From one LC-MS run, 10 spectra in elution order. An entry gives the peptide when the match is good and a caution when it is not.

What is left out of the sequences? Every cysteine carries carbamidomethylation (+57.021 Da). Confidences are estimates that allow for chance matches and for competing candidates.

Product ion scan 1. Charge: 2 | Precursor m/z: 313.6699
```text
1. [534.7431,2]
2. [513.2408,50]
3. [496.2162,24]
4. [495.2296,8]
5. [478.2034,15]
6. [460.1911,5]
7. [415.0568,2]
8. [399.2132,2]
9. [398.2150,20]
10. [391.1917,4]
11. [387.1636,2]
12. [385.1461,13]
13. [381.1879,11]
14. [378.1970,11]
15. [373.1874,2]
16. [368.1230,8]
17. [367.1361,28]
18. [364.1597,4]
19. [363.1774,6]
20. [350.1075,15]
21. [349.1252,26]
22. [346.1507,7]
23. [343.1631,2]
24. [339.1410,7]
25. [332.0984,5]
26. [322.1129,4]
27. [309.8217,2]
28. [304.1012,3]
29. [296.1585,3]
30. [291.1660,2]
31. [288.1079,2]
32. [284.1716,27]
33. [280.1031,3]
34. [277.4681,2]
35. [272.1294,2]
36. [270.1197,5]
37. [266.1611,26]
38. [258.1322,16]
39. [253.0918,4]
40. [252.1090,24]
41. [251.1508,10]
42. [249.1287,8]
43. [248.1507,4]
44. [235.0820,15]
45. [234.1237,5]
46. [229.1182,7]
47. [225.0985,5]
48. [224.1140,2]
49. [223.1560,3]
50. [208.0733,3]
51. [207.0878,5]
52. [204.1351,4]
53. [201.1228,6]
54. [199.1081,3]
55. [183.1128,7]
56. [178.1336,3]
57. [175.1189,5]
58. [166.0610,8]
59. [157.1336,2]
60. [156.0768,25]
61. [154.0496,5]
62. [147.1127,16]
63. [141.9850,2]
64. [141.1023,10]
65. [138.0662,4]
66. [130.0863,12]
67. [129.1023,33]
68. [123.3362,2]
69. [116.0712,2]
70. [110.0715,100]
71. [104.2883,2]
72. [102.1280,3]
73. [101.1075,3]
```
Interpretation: unidentified

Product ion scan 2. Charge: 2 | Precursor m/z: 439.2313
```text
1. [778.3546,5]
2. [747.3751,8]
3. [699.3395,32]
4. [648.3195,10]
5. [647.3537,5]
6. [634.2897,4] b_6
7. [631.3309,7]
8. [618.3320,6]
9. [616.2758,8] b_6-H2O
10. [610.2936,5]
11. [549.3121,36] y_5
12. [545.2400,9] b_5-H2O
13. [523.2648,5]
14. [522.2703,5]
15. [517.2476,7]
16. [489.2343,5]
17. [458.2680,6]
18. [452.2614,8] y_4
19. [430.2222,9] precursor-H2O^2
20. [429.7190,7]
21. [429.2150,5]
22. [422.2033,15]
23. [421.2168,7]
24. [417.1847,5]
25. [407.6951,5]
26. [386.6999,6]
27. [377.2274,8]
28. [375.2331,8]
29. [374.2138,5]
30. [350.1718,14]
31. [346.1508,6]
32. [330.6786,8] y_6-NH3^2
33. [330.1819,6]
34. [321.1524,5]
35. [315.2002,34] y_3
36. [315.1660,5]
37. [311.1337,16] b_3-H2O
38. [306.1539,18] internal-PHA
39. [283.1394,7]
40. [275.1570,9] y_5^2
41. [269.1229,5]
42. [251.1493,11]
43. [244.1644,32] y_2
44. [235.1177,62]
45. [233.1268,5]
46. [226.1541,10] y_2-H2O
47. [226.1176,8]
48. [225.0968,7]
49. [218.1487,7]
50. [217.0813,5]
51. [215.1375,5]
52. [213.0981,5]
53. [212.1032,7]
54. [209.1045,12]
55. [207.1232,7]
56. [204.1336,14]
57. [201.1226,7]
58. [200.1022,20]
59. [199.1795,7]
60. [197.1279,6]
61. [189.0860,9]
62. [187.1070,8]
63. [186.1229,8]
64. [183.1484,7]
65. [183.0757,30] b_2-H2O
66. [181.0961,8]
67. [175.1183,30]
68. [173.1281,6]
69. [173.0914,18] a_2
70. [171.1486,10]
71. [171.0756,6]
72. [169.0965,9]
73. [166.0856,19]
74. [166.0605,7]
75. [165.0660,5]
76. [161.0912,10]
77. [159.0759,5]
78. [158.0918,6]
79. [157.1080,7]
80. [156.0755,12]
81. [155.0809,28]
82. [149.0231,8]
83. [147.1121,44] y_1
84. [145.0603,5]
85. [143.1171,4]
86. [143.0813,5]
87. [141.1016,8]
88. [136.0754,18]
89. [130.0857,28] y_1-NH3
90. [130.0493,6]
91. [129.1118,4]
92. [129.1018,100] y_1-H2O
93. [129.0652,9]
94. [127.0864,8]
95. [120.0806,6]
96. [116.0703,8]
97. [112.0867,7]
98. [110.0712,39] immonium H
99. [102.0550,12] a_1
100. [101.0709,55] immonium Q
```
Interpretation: EAQPHAPK
Probability correct: 0.90
Share of listed intensity explained: 42%

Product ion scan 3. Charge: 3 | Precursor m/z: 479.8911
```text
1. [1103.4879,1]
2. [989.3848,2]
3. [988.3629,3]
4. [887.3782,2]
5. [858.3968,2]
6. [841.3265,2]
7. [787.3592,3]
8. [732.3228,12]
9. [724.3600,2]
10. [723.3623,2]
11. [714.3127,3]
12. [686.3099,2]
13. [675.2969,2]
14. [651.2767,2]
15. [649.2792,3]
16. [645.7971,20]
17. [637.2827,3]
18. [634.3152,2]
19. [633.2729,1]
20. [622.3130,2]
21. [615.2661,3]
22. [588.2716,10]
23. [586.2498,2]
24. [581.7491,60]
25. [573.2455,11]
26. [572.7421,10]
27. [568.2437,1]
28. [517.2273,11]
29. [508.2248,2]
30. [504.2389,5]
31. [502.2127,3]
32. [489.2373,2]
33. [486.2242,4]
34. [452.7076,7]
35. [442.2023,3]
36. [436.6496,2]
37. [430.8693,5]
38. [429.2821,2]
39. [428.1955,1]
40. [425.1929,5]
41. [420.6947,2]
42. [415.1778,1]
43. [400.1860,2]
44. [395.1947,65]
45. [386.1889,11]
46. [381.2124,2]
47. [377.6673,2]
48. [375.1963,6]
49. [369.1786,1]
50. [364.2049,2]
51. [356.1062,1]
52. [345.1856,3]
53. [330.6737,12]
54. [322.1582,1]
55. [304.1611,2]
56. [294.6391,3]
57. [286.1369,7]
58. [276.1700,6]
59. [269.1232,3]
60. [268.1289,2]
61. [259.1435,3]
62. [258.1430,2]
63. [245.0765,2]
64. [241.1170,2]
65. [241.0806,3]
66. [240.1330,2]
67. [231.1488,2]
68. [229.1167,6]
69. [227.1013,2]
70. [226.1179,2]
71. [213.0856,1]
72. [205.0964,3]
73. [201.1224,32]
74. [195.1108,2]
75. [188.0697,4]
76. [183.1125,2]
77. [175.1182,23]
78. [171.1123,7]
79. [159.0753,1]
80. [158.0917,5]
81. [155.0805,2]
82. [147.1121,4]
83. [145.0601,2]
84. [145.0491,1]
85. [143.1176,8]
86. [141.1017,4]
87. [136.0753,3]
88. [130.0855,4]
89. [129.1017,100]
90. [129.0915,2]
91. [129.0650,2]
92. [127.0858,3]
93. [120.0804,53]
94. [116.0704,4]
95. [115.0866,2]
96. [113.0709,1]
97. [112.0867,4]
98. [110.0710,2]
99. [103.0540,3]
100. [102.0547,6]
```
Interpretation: no reliable match

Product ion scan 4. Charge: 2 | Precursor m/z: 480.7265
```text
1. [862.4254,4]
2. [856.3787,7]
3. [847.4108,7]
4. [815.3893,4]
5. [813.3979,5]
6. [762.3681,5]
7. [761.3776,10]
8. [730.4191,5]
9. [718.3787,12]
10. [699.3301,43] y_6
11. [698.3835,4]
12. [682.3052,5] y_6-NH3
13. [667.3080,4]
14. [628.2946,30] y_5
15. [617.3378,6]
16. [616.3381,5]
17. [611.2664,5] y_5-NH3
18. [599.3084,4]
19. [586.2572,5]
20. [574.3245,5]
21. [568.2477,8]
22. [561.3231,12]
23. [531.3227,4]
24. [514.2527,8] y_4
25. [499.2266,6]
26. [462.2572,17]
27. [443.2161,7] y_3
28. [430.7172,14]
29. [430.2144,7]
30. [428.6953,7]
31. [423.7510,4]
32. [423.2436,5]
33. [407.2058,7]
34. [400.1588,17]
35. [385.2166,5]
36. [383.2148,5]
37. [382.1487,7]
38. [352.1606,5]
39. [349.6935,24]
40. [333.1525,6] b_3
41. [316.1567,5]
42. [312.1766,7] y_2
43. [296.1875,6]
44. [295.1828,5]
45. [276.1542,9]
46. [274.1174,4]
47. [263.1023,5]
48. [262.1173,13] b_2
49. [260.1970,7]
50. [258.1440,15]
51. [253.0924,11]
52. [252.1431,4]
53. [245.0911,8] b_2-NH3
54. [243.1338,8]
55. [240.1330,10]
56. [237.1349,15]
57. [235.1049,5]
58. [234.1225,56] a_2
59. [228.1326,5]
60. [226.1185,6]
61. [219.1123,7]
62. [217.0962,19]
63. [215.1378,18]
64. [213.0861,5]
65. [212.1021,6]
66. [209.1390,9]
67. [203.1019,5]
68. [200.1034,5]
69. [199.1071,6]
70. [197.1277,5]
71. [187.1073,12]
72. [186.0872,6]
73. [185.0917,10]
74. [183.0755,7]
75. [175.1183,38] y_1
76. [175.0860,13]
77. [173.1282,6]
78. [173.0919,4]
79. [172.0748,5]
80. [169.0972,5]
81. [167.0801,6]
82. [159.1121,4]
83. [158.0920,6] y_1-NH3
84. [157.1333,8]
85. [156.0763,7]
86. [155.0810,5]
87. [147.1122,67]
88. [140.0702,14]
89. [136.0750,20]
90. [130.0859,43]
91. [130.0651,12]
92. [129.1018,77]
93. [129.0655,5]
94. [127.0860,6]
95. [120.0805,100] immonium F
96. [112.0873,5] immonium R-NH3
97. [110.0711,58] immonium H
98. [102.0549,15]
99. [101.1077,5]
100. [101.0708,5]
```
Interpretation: NFANAMHR
Probability correct: 0.90
Share of listed intensity explained: 32%

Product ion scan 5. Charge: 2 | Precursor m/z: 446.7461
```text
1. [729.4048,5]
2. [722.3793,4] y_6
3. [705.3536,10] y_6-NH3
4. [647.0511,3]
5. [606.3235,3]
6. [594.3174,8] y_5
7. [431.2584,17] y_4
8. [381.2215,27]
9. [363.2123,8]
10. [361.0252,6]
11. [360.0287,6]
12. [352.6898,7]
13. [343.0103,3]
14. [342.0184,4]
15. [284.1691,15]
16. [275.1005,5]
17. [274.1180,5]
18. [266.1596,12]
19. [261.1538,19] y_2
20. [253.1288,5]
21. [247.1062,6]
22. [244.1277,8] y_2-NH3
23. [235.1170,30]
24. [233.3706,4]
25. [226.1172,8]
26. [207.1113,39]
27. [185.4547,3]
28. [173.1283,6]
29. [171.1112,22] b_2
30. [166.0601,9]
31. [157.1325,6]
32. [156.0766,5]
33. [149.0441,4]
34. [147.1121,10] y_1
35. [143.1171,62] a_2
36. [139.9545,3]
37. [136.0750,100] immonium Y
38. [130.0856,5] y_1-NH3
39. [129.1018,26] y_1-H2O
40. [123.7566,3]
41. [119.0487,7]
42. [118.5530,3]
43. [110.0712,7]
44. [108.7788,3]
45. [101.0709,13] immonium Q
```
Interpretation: AVQYGLNK
Probability correct: 0.90
Share of listed intensity explained: 54%

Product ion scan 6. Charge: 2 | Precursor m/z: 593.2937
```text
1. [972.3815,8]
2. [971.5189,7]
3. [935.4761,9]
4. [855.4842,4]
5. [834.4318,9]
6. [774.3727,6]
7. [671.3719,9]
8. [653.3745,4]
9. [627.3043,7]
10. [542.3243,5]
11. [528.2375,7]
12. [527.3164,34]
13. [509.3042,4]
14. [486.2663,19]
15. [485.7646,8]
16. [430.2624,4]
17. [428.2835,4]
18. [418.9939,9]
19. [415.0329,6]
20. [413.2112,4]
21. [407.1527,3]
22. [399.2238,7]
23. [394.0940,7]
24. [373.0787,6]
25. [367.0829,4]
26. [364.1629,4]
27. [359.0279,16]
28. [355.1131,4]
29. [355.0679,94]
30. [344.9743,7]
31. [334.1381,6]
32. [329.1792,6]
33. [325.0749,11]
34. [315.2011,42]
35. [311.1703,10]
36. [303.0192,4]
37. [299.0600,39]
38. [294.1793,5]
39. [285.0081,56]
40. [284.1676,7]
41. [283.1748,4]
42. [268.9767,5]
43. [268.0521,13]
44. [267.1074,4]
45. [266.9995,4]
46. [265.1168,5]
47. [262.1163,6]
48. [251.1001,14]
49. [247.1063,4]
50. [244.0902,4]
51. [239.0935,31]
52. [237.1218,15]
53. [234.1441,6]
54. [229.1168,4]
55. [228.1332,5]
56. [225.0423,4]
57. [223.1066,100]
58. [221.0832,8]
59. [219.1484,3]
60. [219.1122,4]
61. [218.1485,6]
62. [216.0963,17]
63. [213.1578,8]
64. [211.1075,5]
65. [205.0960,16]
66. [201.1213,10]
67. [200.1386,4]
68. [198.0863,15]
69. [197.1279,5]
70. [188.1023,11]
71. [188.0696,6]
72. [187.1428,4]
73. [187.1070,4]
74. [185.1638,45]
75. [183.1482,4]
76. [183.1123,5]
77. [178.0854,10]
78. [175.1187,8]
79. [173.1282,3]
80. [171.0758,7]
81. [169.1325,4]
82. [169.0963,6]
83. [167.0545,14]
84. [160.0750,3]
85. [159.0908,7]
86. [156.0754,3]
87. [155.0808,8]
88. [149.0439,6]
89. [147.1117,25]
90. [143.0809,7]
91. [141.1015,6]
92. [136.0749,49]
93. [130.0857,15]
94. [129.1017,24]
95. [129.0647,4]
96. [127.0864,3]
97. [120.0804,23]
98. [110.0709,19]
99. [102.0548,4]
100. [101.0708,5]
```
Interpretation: no reliable match

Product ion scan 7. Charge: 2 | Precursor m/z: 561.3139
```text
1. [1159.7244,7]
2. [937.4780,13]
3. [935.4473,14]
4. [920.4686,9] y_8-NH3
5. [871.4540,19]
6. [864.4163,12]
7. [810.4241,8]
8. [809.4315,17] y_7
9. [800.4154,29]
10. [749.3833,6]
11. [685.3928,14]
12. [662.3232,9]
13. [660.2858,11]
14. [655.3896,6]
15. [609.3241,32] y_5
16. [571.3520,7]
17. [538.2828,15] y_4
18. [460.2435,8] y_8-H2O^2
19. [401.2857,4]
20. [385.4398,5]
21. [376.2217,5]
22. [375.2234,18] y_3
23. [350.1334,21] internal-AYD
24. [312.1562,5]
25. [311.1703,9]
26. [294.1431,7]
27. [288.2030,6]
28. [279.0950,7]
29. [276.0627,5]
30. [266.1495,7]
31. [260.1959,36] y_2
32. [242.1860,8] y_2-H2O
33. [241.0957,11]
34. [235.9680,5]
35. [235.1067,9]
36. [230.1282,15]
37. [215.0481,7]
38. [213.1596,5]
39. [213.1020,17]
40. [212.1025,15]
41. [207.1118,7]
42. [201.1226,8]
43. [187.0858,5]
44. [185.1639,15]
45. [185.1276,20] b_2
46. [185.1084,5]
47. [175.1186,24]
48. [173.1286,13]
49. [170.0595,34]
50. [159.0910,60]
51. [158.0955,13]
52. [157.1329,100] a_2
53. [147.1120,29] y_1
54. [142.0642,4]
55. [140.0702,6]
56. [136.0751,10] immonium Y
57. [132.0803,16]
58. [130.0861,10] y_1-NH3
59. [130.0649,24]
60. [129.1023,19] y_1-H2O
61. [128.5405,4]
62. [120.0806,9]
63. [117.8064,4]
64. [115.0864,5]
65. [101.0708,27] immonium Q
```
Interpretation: AIQTVAYDLK
Probability correct: 0.99
Share of listed intensity explained: 41%

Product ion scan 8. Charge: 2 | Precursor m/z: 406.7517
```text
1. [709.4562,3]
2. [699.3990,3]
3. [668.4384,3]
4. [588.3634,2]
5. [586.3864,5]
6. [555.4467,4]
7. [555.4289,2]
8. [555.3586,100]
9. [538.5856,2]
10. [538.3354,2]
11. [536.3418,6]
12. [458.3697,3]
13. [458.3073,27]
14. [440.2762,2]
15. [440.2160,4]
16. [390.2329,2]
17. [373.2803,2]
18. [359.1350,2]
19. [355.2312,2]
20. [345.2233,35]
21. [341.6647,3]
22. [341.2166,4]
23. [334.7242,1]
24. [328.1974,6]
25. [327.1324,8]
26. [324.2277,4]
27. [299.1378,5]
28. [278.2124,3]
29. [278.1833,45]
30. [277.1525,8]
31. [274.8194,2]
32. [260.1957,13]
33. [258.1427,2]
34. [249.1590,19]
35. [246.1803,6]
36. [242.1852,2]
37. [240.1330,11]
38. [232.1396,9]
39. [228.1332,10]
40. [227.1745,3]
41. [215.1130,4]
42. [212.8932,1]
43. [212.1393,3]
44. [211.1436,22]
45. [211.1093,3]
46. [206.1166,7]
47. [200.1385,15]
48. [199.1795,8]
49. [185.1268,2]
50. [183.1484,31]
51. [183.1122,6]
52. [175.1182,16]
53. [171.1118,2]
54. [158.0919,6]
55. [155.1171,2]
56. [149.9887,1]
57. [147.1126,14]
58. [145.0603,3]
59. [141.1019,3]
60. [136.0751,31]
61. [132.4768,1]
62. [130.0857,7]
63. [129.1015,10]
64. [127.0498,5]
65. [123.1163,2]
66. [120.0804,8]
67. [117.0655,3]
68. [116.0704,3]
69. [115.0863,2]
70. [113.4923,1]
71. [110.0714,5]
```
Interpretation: unassigned

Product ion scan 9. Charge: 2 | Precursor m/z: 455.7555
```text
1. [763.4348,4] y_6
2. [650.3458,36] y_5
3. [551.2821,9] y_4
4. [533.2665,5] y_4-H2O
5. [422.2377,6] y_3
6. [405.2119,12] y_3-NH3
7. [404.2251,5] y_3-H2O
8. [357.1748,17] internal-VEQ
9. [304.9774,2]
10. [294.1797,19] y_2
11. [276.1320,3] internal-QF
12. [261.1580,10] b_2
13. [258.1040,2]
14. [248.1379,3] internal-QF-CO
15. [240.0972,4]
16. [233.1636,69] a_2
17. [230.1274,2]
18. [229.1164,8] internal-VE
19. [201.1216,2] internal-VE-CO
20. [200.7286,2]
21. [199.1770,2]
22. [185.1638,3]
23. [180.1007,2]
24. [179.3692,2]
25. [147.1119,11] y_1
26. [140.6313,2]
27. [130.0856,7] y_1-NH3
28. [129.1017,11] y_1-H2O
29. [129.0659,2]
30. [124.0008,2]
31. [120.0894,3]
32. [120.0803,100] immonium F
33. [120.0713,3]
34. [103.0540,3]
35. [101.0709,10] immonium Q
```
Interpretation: FIVEQFK
Probability correct: 0.98
Share of listed intensity explained: 91%

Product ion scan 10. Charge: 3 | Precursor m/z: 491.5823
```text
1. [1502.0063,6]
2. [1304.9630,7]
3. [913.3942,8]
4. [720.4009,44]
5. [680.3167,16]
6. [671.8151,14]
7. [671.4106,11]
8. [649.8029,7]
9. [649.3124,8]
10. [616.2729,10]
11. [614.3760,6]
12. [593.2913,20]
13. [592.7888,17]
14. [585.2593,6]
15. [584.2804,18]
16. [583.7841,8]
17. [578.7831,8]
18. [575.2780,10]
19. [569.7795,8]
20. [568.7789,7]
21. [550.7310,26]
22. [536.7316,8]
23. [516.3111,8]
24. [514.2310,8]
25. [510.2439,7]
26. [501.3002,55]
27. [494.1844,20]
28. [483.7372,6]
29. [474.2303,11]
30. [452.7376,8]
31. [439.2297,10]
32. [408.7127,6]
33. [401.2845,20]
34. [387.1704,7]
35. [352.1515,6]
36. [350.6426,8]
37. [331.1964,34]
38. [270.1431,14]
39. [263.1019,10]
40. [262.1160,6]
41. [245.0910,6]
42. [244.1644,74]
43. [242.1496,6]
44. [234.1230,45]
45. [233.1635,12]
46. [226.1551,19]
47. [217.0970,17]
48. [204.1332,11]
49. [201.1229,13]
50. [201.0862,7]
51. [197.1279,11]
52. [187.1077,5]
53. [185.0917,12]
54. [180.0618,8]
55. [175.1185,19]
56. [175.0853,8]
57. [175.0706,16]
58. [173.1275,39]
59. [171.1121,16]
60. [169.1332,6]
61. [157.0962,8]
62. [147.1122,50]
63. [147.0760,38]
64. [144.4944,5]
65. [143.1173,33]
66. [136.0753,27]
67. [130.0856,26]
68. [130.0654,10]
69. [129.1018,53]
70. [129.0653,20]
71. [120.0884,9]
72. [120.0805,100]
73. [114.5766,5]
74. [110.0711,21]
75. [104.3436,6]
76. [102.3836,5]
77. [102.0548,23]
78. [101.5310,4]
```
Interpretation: no confident match

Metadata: Proteins were proteolysed with trypsin. Spectra from Q Exactive, fragmentation method HCD.